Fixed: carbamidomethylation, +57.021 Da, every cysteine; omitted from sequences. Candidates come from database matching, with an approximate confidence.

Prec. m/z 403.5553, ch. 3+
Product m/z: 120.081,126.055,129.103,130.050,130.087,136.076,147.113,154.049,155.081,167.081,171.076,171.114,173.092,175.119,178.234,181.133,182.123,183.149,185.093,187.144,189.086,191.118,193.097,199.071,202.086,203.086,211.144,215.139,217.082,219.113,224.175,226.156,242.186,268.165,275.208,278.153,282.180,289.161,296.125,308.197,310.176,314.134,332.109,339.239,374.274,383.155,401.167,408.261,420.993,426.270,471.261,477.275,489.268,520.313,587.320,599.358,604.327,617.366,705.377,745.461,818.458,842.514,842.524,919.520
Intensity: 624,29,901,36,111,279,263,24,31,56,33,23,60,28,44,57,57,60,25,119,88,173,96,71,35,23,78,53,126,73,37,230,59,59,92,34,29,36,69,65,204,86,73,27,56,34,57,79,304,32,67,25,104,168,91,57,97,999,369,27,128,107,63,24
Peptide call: FAATLTDDVKK
Confidence in the match: 0.99
Modified residues: none
Chemical formula: C54H89N13O18
Calculated mass: 1207.6449 Da
Mass error: -0.6 ppm
Intensity explained: 40%
Cleavages seen: 8 of 10
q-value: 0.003
Protein match: Mesencephalic astrocyte-derived neurotrophic factor homolog (LOC113492134, A0A7E5VAF4)
Protein positions: 37-47
Neutral mass: 1207.644 Da
Ion assignments: 120.08 -> Imm-F | 129.10 -> y1-H2O+ | 130.09 -> y1-NH3+ | 147.11 -> y1+ | 191.12 -> a2+ | 219.11 -> b2+ | 275.21 -> y2+ | 332.11 -> TDD internal | 374.27 -> y3+ | 587.32 -> b6-H2O+ | 604.33 -> y5+ | 705.38 -> y6+ | 818.46 -> y7+ | 919.52 -> y8+

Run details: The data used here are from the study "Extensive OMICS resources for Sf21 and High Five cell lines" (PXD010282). Species in the dataset: Spodoptera frugiperda and Trichoplusia ni. Experimental condition: strain: High Five; material: cells; extract: tryptic peptides, high pH reversed-phase prefractionated; method: MaxQuant Andromeda peak list, HCD FTMS. Proteins were subjected to digestion with trypsin. These are deconvoluted peaks, so an ion of higher charge, the precursor included, can appear at its 1+ m/z.